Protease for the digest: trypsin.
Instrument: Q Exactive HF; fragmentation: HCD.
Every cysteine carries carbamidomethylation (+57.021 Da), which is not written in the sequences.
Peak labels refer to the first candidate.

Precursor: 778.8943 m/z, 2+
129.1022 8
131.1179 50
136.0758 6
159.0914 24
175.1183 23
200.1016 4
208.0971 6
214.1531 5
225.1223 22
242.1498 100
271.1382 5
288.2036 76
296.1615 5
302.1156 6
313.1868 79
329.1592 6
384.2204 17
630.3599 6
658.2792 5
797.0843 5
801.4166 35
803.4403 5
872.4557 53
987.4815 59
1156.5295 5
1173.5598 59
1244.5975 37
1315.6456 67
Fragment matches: 242.1498 is b2 | 313.1868 is b3 | 288.2036 is y2 | 1315.6456 is y12 | 1173.5598 is y10 | 987.4815 is y9 | 872.4557 is y8 | 1244.5975 is y11 | 801.4166 is y7 | 159.0914 is W immonium | 175.1183 is y1 | 225.1223 is b2-NH3 | 384.2204 is b4 | 329.1592 is internal AAW | 630.3599 is y5 | 1156.5295 is y10-NH3 | 271.1382 is internal QAA | 214.1531 is a2 | 296.1615 is b3-NH3 | 200.1016 is internal QA
Proposed peptides:
1) LQAAWDAGNLNDIR 0.99
Modified residues: none
Elemental formula: C67H105N21O22
Calculated monoisotopic mass: 1555.7743 Da
Mass error: -0.2 ppm
Intensity explained: 88%
Cleavages seen: 9 of 13
Observed mass: 1555.774 Da
Residues whose order the peaks leave open: L1-Q2, G8-N9, L10-D12